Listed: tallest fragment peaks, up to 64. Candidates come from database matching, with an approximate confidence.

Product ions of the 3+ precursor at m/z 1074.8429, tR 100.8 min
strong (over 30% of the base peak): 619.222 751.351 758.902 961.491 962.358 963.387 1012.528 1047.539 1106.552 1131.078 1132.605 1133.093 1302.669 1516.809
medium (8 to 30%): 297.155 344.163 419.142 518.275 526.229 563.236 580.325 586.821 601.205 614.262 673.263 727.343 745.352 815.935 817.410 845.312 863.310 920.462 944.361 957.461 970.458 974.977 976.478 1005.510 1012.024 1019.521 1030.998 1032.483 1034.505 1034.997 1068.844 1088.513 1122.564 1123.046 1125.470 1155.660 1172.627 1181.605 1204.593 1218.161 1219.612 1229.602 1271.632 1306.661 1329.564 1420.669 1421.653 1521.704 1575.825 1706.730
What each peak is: 1131.08: y21^2+, 1516.81: y14, 758.90: y14^2+, 1106.55: y10, 1302.67: y24^2+, 619.22: b6, 845.31: b8-18, 344.16: PM[+15.9949]V internal, 944.36: b9-18, 419.14: TDSD internal, 1068.84: precursor-18^3+, 1306.66: y12, 863.31: b8, 1019.52: y9, 601.21: b6-18, 518.28: y4, 1122.56: y21-17^2+, 1706.73: b16, 817.41: y7
Call: AETDSDPM[+15.9949]VPSC[+57.0215]SLSLPLSISTTEAVSFHK (90%)
Modifications: oxidation on M8 and carbamidomethylation on C12; Molecular formula: C137H220N34O51S2; Calculated monoisotopic mass: 3221.5108 Da; Mass error: -1.2 ppm; Intensity explained: 39%; Bonds covered: 9 of 29; Protein: PR domain zinc finger protein 2 (PRDM2, Q13029); Residues: 652-681; Protein's organism: Homo sapiens; Observed mass: 3221.507 Da

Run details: The sample was sourced from Homo sapiens. Recorded for this sample: strain: U2OS; treatment: untreated; time: 0 h; extract: His10-SUMO-2 conjugate purification (denaturing). Digestion enzyme: trypsin. Fragmentation was carried out by HCD.